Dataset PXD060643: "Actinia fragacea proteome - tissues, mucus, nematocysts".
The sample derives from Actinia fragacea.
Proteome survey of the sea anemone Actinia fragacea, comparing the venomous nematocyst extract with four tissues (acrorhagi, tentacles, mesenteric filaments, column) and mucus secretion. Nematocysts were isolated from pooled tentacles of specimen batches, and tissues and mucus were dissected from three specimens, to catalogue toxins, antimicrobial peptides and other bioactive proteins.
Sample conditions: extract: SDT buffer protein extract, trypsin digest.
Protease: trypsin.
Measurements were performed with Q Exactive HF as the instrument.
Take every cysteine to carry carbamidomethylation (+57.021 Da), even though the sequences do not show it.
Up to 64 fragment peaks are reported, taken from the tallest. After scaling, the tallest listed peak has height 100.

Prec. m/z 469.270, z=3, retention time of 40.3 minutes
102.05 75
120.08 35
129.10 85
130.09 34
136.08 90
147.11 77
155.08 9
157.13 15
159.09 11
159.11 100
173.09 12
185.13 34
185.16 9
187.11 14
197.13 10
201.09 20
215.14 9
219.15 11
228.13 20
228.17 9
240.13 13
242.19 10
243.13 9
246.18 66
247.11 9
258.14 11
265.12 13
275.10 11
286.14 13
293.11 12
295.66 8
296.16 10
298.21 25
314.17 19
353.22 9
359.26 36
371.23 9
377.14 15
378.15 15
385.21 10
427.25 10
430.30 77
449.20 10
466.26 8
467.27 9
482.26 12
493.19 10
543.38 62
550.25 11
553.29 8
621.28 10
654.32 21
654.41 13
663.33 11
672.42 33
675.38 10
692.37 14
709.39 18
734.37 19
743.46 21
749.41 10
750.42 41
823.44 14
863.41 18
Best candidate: IKEYEAELALVK (99%)
Modified residues: none
Formula: C65H108N14O20
Explained intensity: 58%
Protein: ATP synthase subunit d, mitochondrial (LOC116302693, A0A6P8ILQ7)
Location: 112-123
Observed mass: 1404.788 Da
Labelled peaks:
imm. Y 136.08
y1-H2O 129.10
y1 147.11
y4 430.30
imm. E 102.05
y2 246.18
y5 543.38
y3 359.26
y1-NH3 130.09
y6 672.42
int(LAL) 298.21
y7 743.46
int(AEL) 314.17
b6 734.37
b7 863.41
y6-H2O 654.41
b5 663.33
int(KEYE) 550.25
int(AEL-H2O) 296.16
int(EYEA) 493.19
b2 242.19
int(AELA) 385.21
int(ELAL) 427.25
y2-H2O 228.17
b3 371.23
b3-H2O 353.22